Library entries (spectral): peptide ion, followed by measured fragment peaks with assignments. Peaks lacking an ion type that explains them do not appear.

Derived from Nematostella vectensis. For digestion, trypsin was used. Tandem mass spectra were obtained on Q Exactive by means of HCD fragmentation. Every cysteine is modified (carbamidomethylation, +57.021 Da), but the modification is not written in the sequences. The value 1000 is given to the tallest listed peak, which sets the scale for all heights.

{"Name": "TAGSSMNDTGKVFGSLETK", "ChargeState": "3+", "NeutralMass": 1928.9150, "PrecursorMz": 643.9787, "peaks": [[145.097, 1000, "a2"], [147.113, 103, "y1"], [173.092, 438, "b2"], [186.123, 25, "internal GK"], [230.113, 66, "b3"], [248.160, 265, "y2"], [359.193, 58, "y3-H2O"], [377.202, 120, "y3"], [583.822, 57, "y11²⁺"], [634.338, 115, "y6"], [698.358, 84, "y13²⁺"], [698.862, 94, "y13²⁺ iso1"], [763.882, 93, "y14²⁺"], [781.407, 190, "y7"], [798.889, 40, "y15-NH3²⁺"], [807.395, 168, "y15²⁺"], [850.915, 110, "y16²⁺"], [851.411, 125, "y16²⁺ iso1"], [870.420, 132, "y17-H2O²⁺"], [879.421, 727, "y17²⁺"], [914.939, 77, "y18²⁺"], [1166.640, 68, "y11"], [1281.671, 57, "y12"], [1395.708, 58, "y13"]]}
How sure: confident